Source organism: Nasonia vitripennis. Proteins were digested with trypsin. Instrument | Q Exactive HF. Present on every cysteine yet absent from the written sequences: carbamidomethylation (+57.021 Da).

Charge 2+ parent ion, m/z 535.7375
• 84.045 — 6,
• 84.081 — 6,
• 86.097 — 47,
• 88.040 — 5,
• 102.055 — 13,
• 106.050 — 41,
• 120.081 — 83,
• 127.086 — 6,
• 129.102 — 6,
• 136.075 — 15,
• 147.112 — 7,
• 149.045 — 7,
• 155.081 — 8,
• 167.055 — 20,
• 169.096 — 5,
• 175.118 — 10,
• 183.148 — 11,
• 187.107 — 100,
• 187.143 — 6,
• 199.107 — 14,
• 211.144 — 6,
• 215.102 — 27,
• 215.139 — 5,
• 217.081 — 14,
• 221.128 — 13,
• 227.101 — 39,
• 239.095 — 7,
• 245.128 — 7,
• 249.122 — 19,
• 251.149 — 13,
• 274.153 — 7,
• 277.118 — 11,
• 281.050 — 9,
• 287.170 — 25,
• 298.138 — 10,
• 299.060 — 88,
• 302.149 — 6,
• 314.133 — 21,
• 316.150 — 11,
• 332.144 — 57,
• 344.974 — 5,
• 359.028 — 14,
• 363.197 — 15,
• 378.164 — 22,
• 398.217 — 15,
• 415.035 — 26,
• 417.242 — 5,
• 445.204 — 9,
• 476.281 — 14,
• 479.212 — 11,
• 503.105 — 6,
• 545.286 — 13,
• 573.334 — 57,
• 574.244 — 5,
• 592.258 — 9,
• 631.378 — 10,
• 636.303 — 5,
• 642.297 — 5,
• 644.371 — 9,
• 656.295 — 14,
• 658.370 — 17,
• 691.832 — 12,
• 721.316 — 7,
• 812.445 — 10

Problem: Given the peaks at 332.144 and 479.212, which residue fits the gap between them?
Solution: The peaks are 147.068 apart, matching phenylalanine (F) with residue mass 147.068.

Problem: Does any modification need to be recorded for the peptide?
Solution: None to report.

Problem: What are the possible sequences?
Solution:
1. DVTFEFPES (prob. 99%)

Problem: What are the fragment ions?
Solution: y1+ (106.05), y3+ (332.14), y4+ (479.21), b2+ (215.10), b3+ (316.15), b5+ (592.26), y2-H2O+ (217.08), y3-H2O+ (314.13), b3-H2O+ (298.14), b4-H2O+ (445.20), b5-H2O+ (574.24), b6-H2O+ (721.32), a1+ (88.04), a2+ (187.11), TFE internal (378.16), imm(E-H2O) (84.05), imm(E) (102.06), imm(F) (120.08)

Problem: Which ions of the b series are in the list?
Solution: b2, b3 and b5.